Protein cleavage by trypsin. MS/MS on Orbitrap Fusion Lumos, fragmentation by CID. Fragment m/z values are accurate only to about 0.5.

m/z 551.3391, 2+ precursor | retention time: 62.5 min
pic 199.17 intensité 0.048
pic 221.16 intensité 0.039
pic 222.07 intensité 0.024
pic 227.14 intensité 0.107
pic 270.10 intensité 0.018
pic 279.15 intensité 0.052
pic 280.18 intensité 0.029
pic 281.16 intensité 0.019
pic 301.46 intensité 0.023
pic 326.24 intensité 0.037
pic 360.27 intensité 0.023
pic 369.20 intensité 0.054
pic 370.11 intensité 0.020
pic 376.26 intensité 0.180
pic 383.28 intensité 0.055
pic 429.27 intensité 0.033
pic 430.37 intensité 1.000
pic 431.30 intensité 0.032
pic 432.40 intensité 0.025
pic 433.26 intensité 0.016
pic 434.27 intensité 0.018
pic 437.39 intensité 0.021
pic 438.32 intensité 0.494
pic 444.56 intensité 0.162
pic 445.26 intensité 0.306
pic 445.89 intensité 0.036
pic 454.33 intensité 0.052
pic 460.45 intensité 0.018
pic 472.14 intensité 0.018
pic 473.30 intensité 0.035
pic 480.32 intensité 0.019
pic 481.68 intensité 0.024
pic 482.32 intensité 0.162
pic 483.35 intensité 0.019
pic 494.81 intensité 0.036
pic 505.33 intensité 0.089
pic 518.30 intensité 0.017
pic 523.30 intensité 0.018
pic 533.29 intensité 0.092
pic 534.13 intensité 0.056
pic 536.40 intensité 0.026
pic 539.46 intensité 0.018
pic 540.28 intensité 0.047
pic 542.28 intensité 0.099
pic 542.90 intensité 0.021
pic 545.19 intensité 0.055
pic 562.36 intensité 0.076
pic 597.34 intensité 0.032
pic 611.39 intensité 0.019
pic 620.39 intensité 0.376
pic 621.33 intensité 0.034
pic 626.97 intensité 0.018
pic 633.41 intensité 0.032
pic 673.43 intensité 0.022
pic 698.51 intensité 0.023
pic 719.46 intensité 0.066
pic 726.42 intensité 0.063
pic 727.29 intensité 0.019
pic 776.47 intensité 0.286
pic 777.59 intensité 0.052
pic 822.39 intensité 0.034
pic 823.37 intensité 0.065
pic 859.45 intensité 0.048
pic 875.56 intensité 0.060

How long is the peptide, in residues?
Residues: 8.

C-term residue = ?
Lysine [K].

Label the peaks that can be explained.
376.26	y1
505.33	y2
620.39	y3
719.46	y4
776.47	y5
875.56	y6
438.32	y6++
494.81	y7++
227.14	b2
326.24	b3
383.28	b4
482.32	b5
597.34	b6
726.42	b7
199.17	a2
454.33	a5
542.28	precursor-H2O++
483.35	b5 13C
621.33	y3 13C
727.29	b7 13C
777.59	y5 13C

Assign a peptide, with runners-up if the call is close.
LLVGVDEK(tmt)
Reliability: almost certain, 99%
Also possible: -